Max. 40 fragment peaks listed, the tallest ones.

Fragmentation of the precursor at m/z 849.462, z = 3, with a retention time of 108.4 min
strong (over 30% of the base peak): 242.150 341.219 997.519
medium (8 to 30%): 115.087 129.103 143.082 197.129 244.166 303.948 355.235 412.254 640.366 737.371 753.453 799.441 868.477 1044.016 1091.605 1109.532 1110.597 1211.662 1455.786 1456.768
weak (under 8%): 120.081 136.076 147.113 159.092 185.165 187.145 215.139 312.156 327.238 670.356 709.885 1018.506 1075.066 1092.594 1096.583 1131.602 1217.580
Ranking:
#1 AAVLWELHK[Carbamyl]PFTIEDIEVAPPK [probable, 85%]
Calculated mass: 2545.3581 Da | Bond coverage: 15 of 21 | Protein's organism: Mus musculus | Observed mass: 2545.364 Da
Ion assignments: [(115.087, "a_2"), (120.081, "imm. F"), (129.103, "y_1-H2O"), (143.082, "b_2"), (147.113, "y_1"), (159.092, "imm. W"), (187.145, "int. TI-CO"), (197.129, "int. TI-H2O"), (215.139, "int. TI"), (242.150, "b_3"), (244.166, "y_2"), (327.238, "a_4"), (341.219, "y_3"), (355.235, "b_4"), (412.254, "y_4"), (640.366, "y_6"), (670.356, "b_6"), (709.885, "b_12-H2O++"), (753.453, "y_7"), (868.477, "y_8"), (997.519, "y_9"), (1091.605, "b_9"), (1092.594, "y_10-H2O"), (1096.583, "y_18++"), (1110.597, "y_10"), (1211.662, "y_11"), (1455.786, "y_13")]

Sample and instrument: This sample is of Mus musculus origin. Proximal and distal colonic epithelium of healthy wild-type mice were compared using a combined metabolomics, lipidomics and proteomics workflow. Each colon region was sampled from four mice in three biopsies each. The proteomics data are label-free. Recorded for this sample: genotype: wild type; health: healthy. Proteolytic enzyme: trypsin. Instrument used: Q Exactive HF-X. Fragmentation used: HCD.